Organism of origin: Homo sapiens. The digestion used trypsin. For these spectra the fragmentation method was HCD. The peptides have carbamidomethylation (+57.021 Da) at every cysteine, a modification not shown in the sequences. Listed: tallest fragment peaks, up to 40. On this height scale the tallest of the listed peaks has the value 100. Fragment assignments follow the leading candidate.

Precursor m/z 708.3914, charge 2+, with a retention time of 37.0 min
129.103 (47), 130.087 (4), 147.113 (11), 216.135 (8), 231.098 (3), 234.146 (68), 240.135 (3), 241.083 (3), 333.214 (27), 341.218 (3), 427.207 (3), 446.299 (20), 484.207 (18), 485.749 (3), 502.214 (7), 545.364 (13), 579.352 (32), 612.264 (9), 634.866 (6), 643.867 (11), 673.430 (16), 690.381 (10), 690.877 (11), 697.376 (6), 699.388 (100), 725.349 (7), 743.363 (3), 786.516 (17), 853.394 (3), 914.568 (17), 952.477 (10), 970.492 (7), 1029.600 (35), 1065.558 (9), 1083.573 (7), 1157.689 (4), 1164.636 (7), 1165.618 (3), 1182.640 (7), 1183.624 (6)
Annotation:
- 129.103: y1-18
- 130.087: y1-17
- 147.113: y1
- 216.135: y2-18
- 231.098: a2
- 234.146: y2
- 241.083: b2-18
- 333.214: y3
- 341.218: int LQV
- 427.207: b7-18^2
- 446.299: y4
- 484.207: b4-18
- 485.749: b8^2
- 502.214: b4
- 545.364: y5
- 579.352: y10^2
- 612.264: b5-18
- 634.866: y11-18^2
- 643.867: y11^2
- 673.430: y6
- 699.388: precursor-18^2
- 725.349: b6-18
- 743.363: b6
- 786.516: y7
- 853.394: b7-18
- 914.568: y8
- 952.477: b8-18
- 970.492: b8
- 1029.600: y9
- 1065.558: b9-18
- 1083.573: b9
- 1157.689: y10
- 1164.636: b10-18
- 1165.618: b10-17
- 1182.640: b10
Peptide: EEKDQLQVLVSK
Confidence: near certain
Other contenders: n/a
Modifications: none; Elemental formula: C61H106N16O22; Calculated mass: 1414.7668 Da; Error: +1.1 ppm; Share of listed intensity explained: 94%; Bond coverage: 11 of 11; Protein match: Angiopoietin-2 (ANGPT2, O15123); Protein positions: 211-222; Taxon: Homo sapiens; Residues whose order the peaks leave open: none